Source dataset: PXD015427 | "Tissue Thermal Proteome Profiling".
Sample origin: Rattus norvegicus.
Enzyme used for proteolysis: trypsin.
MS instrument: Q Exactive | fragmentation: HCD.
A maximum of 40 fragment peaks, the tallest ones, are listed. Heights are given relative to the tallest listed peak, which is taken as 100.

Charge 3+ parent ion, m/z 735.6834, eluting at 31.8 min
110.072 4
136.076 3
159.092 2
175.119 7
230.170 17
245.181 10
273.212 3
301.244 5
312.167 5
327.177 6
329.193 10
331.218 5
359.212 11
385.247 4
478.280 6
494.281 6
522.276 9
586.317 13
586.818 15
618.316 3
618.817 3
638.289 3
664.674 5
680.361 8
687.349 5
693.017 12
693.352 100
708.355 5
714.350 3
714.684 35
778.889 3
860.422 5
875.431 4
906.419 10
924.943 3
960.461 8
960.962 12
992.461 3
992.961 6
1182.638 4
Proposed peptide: (+229.16)-EYWM(+15.99)DSEGEM(+15.99)K(+229.16)PGR
Confidence: 0.90
Mods: a TMT 6/10/11-plex tag on the N-terminus, oxidation on M4, oxidation on M10 and a TMT 6/10/11-plex tag on K11
Bond coverage: 6 of 13
Observed mass: 2204.028 Da
Order not fixed by the main ion series: M4-D5, S6-K11, P12-G13
Peaks accounted for: 136.076 [imm Y] | 159.092 [imm W] | 175.119 [y1] | 230.170 [whole tag] | 312.167 [y3-NH3] | 329.193 [y3] | 331.218 [a1] | 359.212 [b1] | 494.281 [a2] | 522.276 [b2] | 586.317 [y9-CH4SO^2] | 586.818 [y9-CH4SO^2 M+1] | 618.316 [y9^2] | 618.817 [y9^2 M+1] | 680.361 [a3] | 708.355 [b3] | 714.350 [precursor-CH4SO^3] | 906.419 [b5-CH4SO]